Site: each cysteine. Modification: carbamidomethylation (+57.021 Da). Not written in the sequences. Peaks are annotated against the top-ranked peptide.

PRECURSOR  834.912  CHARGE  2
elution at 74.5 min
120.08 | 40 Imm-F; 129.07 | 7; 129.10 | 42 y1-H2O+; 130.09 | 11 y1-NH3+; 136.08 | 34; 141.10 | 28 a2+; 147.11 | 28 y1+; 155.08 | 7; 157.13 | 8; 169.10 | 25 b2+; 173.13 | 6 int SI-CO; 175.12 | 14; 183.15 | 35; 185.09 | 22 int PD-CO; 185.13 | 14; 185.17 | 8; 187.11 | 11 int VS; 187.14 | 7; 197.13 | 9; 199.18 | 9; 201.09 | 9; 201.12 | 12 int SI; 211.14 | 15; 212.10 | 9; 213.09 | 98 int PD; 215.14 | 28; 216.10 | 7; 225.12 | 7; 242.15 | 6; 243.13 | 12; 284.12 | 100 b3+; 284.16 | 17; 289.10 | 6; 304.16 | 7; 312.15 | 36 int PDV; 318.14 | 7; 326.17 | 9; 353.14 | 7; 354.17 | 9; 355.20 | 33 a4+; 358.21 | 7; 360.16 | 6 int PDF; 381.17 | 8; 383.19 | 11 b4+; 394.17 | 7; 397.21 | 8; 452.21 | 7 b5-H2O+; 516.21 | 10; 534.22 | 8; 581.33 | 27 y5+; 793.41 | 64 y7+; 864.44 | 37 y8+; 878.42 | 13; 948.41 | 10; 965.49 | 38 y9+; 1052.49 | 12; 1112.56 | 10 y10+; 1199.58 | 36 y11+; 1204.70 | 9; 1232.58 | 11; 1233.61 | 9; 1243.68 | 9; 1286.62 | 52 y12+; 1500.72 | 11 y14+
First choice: APDVSSFTAPDFSSIK, probability 99%
Modified residues: none | Theoretical neutral mass: 1667.8043 Da | Bond coverage: 10 of 15 | From protein: Uncharacterized protein (PANT1444_LOCUS16230, A0A7S0HU85) | Protein positions: 129-144 | Protein's organism: Phaeocystis antarctica | Residues the ladder does not order: A1-P2, P10-D11, F12-I15

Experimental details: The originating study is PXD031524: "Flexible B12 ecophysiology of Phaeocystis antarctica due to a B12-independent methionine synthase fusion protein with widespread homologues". Organism: Phaeocystis antarctica. Protease: trypsin. The measurements were made on Q Exactive.